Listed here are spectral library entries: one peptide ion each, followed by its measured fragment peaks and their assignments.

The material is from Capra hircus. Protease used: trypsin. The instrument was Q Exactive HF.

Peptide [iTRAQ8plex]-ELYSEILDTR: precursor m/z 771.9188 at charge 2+
m/z 101.071 intensité 3
m/z 102.055 intensité 5 Imm-E
m/z 110.072 intensité 6
m/z 111.212 intensité 2
m/z 136.076 intensité 8 Imm-Y
m/z 139.087 intensité 5
m/z 141.092 intensité 3
m/z 144.077 intensité 4
m/z 145.100 intensité 4
m/z 147.109 intensité 7
m/z 157.096 intensité 3
m/z 163.112 intensité 5
m/z 165.118 intensité 3
m/z 175.120 intensité 19 y1
m/z 201.183 intensité 12
m/z 203.184 intensité 11
m/z 205.191 intensité 8
m/z 217.084 intensité 3
m/z 219.192 intensité 4
m/z 221.196 intensité 3
m/z 223.201 intensité 3
m/z 227.411 intensité 10
m/z 227.441 intensité 5
m/z 232.140 intensité 5
m/z 244.004 intensité 2
m/z 259.140 intensité 8 y2-NH3
m/z 276.167 intensité 100 y2
m/z 304.226 intensité 5
m/z 305.209 intensité 5
m/z 380.147 intensité 3 int YSE
m/z 406.253 intensité 5 a1
m/z 434.252 intensité 36 b1
m/z 451.313 intensité 4
m/z 547.336 intensité 11 b2
m/z 617.361 intensité 5 y5
m/z 710.392 intensité 6 b3
m/z 779.425 intensité 3 b4-H2O
m/z 797.432 intensité 6 b4
m/z 833.433 intensité 5 y7
m/z 898.483 intensité 3 a5
m/z 926.474 intensité 11 b5
m/z 970.934 intensité 3
m/z 996.505 intensité 5 y8
m/z 1109.579 intensité 11 y9
m/z 1238.629 intensité 18
m/z 1267.669 intensité 4 b8
m/z 1396.725 intensité 5
m/z 1400.753 intensité 4
m/z 1586.986 intensité 3
Chance of being right: 0.99

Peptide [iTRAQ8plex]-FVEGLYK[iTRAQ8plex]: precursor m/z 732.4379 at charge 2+
m/z 129.103 intensité 5
m/z 130.086 intensité 3
m/z 136.076 intensité 29 Imm-Y
m/z 139.087 intensité 5
m/z 141.093 intensité 13
m/z 141.103 intensité 13
m/z 143.104 intensité 16
m/z 145.101 intensité 31
m/z 147.109 intensité 30
m/z 149.116 intensité 4
m/z 159.104 intensité 8
m/z 163.111 intensité 16
m/z 165.118 intensité 10
m/z 186.152 intensité 3
m/z 187.126 intensité 3
m/z 188.111 intensité 7
m/z 188.146 intensité 4
m/z 201.182 intensité 88
m/z 203.184 intensité 34
m/z 205.191 intensité 8
m/z 215.121 intensité 4
m/z 219.192 intensité 40
m/z 221.195 intensité 15
m/z 223.202 intensité 3
m/z 233.132 intensité 6
m/z 286.140 intensité 5 int VEG
m/z 300.156 intensité 3 int EGL
m/z 304.227 intensité 8
m/z 305.168 intensité 5
m/z 305.210 intensité 23 whole tag
m/z 310.177 intensité 4
m/z 333.164 intensité 5
m/z 396.195 intensité 7
m/z 414.209 intensité 3
m/z 424.283 intensité 31 a1
m/z 451.318 intensité 37 y1
m/z 452.278 intensité 100 b1
m/z 519.228 intensité 6
m/z 523.352 intensité 14 a2
m/z 551.347 intensité 32 b2
m/z 609.324 intensité 3
m/z 614.380 intensité 24 y2
m/z 652.394 intensité 7 a3
m/z 680.390 intensité 25 b3
m/z 695.343 intensité 3
m/z 708.398 intensité 3
m/z 727.462 intensité 4 y3
m/z 737.411 intensité 45 b4
m/z 784.485 intensité 16 y4
m/z 822.501 intensité 18 a5
m/z 850.496 intensité 27 b5
m/z 895.517 intensité 5 y5-H2O
m/z 913.527 intensité 12 y5
m/z 985.558 intensité 4 a6
m/z 1012.596 intensité 12 y6
m/z 1013.559 intensité 10 b6
m/z 1031.564 intensité 3
m/z 1159.665 intensité 32
m/z 1245.688 intensité 6
m/z 1299.751 intensité 3
m/z 1303.756 intensité 8
m/z 1305.763 intensité 4
m/z 1321.770 intensité 5
m/z 1323.778 intensité 3
Chance of being right: 0.99

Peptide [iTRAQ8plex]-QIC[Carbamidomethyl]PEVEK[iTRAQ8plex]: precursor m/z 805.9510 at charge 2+
m/z 103.803 intensité 3
m/z 122.064 intensité 4
m/z 126.055 intensité 3
m/z 129.103 intensité 3
m/z 133.043 intensité 6 Imm-C(cam)
m/z 139.087 intensité 8
m/z 141.091 intensité 14
m/z 141.103 intensité 9
m/z 143.104 intensité 8
m/z 145.100 intensité 17
m/z 147.109 intensité 21
m/z 149.117 intensité 9
m/z 157.097 intensité 4
m/z 159.104 intensité 9
m/z 163.111 intensité 8
m/z 165.118 intensité 4
m/z 169.132 intensité 3
m/z 188.112 intensité 3
m/z 199.110 intensité 3
m/z 201.182 intensité 42
m/z 203.184 intensité 32
m/z 205.190 intensité 13
m/z 219.193 intensité 23
m/z 221.195 intensité 16
m/z 223.202 intensité 6
m/z 227.103 intensité 11
m/z 233.132 intensité 3
m/z 304.226 intensité 3
m/z 305.209 intensité 16 whole tag
m/z 326.170 intensité 9 int PEV
m/z 328.173 intensité 3
m/z 344.163 intensité 3
m/z 387.133 intensité 7 int C[Carbamidomethyl]PE
m/z 388.280 intensité 3
m/z 405.272 intensité 10 a1
m/z 426.217 intensité 3
m/z 432.267 intensité 3
m/z 433.267 intensité 100 b1
m/z 451.314 intensité 28 y1
m/z 455.212 intensité 5 int PEVE
m/z 458.211 intensité 3
m/z 486.202 intensité 4
m/z 518.356 intensité 9 a2
m/z 520.295 intensité 3
m/z 546.354 intensité 25 b2
m/z 552.365 intensité 3
m/z 562.350 intensité 3 y2-H2O
m/z 580.355 intensité 9 y2
m/z 615.255 intensité 4
m/z 615.374 intensité 10
m/z 678.391 intensité 13 a3
m/z 679.423 intensité 10 y3
m/z 689.355 intensité 3 b3-NH3
m/z 706.380 intensité 22 b3
m/z 808.472 intensité 3 y4
m/z 831.450 intensité 4
m/z 904.478 intensité 5
m/z 905.531 intensité 17
m/z 932.488 intensité 12
m/z 1065.559 intensité 10
m/z 1178.629 intensité 7 y7
m/z 1188.614 intensité 3
m/z 1289.667 intensité 4
m/z 1306.704 intensité 12
Chance of being right: 0.99